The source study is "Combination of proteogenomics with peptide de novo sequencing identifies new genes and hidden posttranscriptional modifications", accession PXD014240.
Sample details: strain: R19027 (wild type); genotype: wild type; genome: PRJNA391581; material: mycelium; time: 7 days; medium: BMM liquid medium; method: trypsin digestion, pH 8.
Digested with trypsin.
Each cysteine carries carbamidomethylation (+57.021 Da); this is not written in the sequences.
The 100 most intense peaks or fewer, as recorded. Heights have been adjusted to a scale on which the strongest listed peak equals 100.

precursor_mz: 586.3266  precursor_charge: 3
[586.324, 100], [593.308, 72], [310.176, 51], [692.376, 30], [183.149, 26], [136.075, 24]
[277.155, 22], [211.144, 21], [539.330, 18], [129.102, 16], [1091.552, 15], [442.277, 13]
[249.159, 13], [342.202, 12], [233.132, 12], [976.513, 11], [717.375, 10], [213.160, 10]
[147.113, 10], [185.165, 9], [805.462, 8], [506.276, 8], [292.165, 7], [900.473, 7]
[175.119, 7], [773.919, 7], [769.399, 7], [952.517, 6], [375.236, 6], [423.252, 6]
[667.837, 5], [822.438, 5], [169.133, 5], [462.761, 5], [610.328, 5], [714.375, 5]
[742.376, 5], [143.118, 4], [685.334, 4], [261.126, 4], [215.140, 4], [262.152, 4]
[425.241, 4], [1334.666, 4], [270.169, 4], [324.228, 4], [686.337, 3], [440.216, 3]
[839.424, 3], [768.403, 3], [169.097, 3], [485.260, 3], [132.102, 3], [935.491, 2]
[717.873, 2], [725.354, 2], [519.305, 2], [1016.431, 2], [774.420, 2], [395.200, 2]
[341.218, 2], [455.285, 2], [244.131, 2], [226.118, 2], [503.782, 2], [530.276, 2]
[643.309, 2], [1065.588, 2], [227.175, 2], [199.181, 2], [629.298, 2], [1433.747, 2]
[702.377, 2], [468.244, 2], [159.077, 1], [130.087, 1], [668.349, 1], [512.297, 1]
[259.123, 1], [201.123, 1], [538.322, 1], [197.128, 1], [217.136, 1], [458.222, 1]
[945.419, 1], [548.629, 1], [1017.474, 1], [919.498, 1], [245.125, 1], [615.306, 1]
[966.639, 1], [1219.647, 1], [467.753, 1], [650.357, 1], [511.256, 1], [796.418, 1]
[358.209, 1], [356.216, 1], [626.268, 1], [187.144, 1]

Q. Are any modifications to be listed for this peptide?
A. No, none to report.

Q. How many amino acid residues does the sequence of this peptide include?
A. Number of residues: 16.

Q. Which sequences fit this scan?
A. LPIVDKDGNLVSMISR - 0.99

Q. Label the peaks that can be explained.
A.
m/z 175.12: y1+
m/z 262.15: y2+
m/z 375.24: y3+
m/z 506.28: y4+
m/z 593.31: y5+
m/z 692.38: y6+
m/z 805.46: y7+
m/z 919.50: y8+
m/z 976.51: y9+
m/z 1091.55: y10+
m/z 1219.65: y11+
m/z 610.33: y11++
m/z 1334.67: y12+
m/z 667.84: y12++
m/z 1433.75: y13+
m/z 717.38: y13++
m/z 773.92: y14++
m/z 822.44: y15++
m/z 548.63: y15+++
m/z 211.14: b2+
m/z 324.23: b3+
m/z 538.32: b5+
m/z 952.52: b9+
m/z 1065.59: b10+
m/z 245.13: y2-NH3+
m/z 358.21: y3-NH3+
m/z 935.49: b9-NH3+
m/z 467.75: b9-H2O++
m/z 468.24: b9-NH3++
m/z 183.15: a2+
m/z 586.32: precursor+++
m/z 185.17: internal IV-CO
m/z 201.12: internal IS
m/z 213.16: internal IV
m/z 244.13: internal DK
m/z 425.24: internal PIVD
m/z 458.22: internal VDKD
m/z 717.87: y13++ isotope
m/z 774.42: y14++ isotope